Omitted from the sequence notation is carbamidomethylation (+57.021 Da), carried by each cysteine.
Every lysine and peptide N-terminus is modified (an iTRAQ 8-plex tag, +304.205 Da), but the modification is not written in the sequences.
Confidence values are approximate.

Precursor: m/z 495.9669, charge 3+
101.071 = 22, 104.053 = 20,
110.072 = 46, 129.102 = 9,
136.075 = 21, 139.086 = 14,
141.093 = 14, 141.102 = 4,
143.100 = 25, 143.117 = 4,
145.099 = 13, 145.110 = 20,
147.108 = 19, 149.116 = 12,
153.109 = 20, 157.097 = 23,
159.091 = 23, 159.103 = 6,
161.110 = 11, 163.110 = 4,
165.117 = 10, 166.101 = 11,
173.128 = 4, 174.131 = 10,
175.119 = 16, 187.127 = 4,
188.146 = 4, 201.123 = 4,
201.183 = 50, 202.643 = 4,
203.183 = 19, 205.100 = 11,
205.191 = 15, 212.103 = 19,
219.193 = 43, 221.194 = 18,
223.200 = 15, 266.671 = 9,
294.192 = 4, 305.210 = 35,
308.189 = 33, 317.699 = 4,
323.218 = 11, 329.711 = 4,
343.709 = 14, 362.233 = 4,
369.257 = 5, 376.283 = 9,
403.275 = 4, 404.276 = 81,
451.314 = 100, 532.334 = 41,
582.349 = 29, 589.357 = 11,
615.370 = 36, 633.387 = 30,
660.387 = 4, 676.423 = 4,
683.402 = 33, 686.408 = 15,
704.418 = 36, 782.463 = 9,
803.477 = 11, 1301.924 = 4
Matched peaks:
- imm(Q), 101.071
- imm(M), 104.053
- whole tag, 305.210
- a1, 376.283
- b1, 404.276
- y1, 451.314
- b2, 532.334
- y2, 582.349
- b3-18, 615.370
- b3, 633.387
- a4, 676.423
- y3, 683.402
- b4-18, 686.408
- b4, 704.418
- y4, 782.463
- b5, 803.477
Possible identities: {"VQTAVTMK": "99%"}
Modified residues: only the fixed ones; Measured neutral mass: 1484.879 Da

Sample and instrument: Protease for the digest: trypsin. Acquired on Q Exactive.